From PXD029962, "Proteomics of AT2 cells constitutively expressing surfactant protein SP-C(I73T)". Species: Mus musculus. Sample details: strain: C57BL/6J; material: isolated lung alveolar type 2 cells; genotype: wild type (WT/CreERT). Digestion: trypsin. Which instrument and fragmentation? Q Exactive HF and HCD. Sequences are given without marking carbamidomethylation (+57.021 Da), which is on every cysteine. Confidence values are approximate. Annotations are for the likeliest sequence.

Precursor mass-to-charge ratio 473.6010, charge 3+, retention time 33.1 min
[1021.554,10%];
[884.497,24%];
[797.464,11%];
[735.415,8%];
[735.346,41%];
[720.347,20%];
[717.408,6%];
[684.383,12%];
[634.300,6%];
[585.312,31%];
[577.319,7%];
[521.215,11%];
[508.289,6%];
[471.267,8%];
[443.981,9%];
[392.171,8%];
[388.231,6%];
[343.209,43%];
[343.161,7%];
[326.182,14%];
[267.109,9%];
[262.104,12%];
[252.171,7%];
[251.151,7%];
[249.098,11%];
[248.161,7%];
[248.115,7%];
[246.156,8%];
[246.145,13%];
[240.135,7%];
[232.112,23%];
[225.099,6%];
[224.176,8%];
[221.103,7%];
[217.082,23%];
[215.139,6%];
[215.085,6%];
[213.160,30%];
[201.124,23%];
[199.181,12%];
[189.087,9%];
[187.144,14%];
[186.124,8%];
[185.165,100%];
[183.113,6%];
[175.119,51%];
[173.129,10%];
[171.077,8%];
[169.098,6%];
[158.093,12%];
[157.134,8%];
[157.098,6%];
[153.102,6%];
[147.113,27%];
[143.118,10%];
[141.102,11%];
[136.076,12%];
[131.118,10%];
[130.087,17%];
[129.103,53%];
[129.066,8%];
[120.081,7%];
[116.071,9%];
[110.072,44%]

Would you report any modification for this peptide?
No, nothing to report.

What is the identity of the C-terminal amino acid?
R = arginine.

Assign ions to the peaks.
110.072 → Imm-H
129.103 → a2
157.098 → b2
158.093 → y1-NH3
175.119 → y1
246.156 → y2
252.171 → b3-H2O
326.182 → y3-NH3
343.209 → y3
471.267 → y4
585.312 → y5
684.383 → y6
717.408 → b7-H2O
735.415 → b7
797.464 → y7
884.497 → y8
1021.554 → y9

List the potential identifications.
VGIQHSLVNQPAR, 99%

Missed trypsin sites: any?
None were missed.

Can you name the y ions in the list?
y1, y2, y3, y4, y5, y6, y7, y8 and y9.